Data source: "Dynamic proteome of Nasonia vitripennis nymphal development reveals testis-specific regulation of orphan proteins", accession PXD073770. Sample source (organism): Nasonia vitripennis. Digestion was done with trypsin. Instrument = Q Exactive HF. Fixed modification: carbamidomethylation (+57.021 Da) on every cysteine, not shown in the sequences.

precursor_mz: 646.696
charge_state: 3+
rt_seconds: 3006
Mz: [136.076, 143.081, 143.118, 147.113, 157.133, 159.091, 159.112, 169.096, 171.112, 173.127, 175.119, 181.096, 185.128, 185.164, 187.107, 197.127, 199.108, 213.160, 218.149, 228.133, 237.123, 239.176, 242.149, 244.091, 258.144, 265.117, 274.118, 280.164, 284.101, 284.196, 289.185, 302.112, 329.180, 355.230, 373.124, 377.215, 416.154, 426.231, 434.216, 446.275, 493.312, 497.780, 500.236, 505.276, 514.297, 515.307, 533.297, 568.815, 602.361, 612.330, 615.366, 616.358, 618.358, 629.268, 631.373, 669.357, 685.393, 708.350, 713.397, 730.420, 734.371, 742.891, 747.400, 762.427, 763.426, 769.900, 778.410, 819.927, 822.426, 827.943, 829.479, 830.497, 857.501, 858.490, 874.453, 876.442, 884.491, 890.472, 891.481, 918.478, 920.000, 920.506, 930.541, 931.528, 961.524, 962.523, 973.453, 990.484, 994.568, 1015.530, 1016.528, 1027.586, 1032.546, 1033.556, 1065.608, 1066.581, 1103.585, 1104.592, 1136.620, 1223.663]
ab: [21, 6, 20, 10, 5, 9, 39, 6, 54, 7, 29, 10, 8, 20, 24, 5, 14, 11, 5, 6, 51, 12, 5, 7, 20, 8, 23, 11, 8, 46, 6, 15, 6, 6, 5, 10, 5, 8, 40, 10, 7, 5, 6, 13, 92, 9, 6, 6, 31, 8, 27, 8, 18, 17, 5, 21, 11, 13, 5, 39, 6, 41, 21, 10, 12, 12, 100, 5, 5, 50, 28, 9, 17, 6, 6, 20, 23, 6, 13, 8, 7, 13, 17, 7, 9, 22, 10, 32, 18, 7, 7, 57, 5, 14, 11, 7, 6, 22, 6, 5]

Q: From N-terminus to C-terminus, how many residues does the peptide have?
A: Residues: 18.

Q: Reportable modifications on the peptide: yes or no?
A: The answer is no.

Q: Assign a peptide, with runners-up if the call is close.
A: VALVAFNSAAHNKPMLVR, probability 0.99

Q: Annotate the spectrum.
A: 143.118 a2, 171.112 b2, 175.119 y1, 284.196 b3, 497.780 y8(2+), 533.297 y9(2+), 568.815 y10(2+), 612.330 y11(2+), 615.366 y5, 669.357 y12(2+), 734.371 y13-NH3(2+), 742.891 y13(2+), 769.900 y14-NH3(2+), 778.410 y14(2+), 827.943 y15(2+), 857.501 y7, 884.491 y16(2+), 920.000 y17(2+), 920.506 y17(2+) M+1, 994.568 y8, 1065.608 y9, 1136.620 y10, 1223.663 y11
Apparently also in the isolation window: TYPTVQGVSIAR/2 at m/z 646.35, with 265.117 b2, 602.361 y6, 730.420 y7, 930.541 y9, 1027.586 y10